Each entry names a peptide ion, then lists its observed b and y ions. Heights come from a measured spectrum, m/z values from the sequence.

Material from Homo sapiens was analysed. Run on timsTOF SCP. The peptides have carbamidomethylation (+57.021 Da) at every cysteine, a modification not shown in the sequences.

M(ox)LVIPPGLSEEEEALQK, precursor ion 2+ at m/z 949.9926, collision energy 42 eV
261.1267	87	b2
360.1952	100	b3
473.2792	69	b4
570.3320	52	b5
1539.7900	8	y14

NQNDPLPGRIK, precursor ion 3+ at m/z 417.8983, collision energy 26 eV
260.1969	55	y2
285.6897	100	y5^2+
390.7581	78	y7^2+
472.1786	57	b4
473.3195	62	y4
569.2314	35	b5
570.3722	61	y5
895.5359	56	y8

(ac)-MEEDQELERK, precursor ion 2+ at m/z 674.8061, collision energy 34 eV
303.1009	55	b2
303.2139	51	y2
432.1435	58	b3
432.2565	97	y3
545.3406	100	y4
547.1705	44	b4
674.3832	17	y5
675.2290	29	b5
802.4418	48	y6
804.2716	51	b6
917.4687	73	y7
1046.5112	38	y8
1175.5538	17	y9

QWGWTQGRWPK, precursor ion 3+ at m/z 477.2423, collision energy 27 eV
244.1656	33	y2
315.1452	66	b2
322.1874	84	y5^2+
372.1666	63	b3
430.2449	42	y3
436.7405	81	y7^2+
529.7802	73	y8^2+
558.2909	75	y9^2+
586.3460	7	y4
642.3071	66	b10^2+
643.3674	49	y5
651.3306	12	y10^2+
659.2936	31	b5
771.4260	53	y6
872.4737	100	y7
1115.5745	39	y9

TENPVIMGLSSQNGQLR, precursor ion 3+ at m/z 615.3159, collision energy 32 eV
231.0975	41	b2
288.2030	43	y2
345.1405	81	b3
442.1932	67	b4
473.2831	71	y4
541.2617	81	b5
654.3457	100	b6
785.3862	88	b7
842.4077	88	b8